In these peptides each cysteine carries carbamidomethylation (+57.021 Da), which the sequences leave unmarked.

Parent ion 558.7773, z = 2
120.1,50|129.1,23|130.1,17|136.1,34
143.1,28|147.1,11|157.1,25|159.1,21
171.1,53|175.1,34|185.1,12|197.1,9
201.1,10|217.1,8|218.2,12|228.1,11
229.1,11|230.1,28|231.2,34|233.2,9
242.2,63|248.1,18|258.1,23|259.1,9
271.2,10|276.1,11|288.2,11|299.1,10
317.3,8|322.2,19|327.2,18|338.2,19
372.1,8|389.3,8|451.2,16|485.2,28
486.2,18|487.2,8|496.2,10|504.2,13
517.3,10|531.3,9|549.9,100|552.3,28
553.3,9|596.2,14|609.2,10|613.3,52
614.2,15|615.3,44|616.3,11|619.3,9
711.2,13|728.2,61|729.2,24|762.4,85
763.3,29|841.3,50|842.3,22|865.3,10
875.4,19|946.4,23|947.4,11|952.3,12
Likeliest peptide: QFLDQYFR - 99%
Modifications: none; Monoisotopic mass: 1115.5400 Da; Precursor error: +0.0 ppm; Backbone bonds with an ion: 6 of 7; Protein's organism: Drosophila melanogaster; Residues the ladder does not order: Q1-F2
Annotated peaks: 120.1 F immonium, 136.1 Y immonium, 175.1 y(1), 248.1 a(2), 258.1 b(2)-H2O, 276.1 b(2), 322.2 y(2), 372.1 b(3)-NH3, 389.3 b(3), 485.2 y(3), 504.2 b(4), 549.9 p-H2O^2+, 596.2 y(4)-NH3, 613.3 y(4), 711.2 y(5)-NH3, 728.2 y(5), 729.2 y(5) 13C, 841.3 y(6), 842.3 y(6) 13C

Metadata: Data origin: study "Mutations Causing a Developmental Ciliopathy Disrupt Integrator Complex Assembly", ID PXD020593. Species in the dataset: Drosophila melanogaster and Homo sapiens. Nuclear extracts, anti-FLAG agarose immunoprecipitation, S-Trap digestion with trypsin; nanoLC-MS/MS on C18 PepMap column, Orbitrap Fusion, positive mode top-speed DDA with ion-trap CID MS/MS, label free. Proteins were proteolysed with trypsin. Spectra from Orbitrap Fusion. Fragments were measured at unit resolution, so match them within 0.5 m/z.